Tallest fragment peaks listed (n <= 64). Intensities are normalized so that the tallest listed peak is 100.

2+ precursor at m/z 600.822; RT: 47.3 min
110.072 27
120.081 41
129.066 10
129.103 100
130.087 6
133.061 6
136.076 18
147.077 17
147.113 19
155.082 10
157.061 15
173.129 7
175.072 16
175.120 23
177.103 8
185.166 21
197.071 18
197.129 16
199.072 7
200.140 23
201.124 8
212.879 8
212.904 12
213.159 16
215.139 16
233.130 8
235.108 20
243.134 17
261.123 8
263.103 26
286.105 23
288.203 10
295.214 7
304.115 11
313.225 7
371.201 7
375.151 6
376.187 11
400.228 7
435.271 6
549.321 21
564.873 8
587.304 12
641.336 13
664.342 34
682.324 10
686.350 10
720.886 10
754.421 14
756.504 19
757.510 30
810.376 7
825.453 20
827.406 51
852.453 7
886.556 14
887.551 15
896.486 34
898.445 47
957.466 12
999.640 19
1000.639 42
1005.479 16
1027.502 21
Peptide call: DFLALAQAHSK (0.99)
Molecular formula: C54H85N15O16
Share of listed intensity explained: 27%
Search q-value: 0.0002
Protein match: Oxysterol-binding protein (osbp, A0AB32TLT7)
Species: Danio rerio
Order not shown by the fragments: D1-F2, A6-A8, H9-S10
Interpreted peaks: 110.07 is imm H; 120.08 is imm F; 129.10 is y1-H2O; 130.09 is y1-NH3; 147.11 is y1; 235.11 is a2; 263.10 is b2; 371.20 is y3; 376.19 is b3; 641.34 is y6; 754.42 is y7; 825.45 is y8
Another precursor seems to contribute: SSEAYDNFLR, 2+, precursor 601.28. Ions: 175.07 is b2; 175.12 is y1; 288.20 is y2; 304.12 is b3; 375.15 is b4; 435.27 is y3; 664.34 is y5; 827.41 is y6; 898.45 is y7

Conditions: Species of origin: Danio rerio. The sample: material: gastrointestinal tract. The proteins were cleaved with trypsin. Fragmentation was carried out by HCD, with Q Exactive HF as the instrument.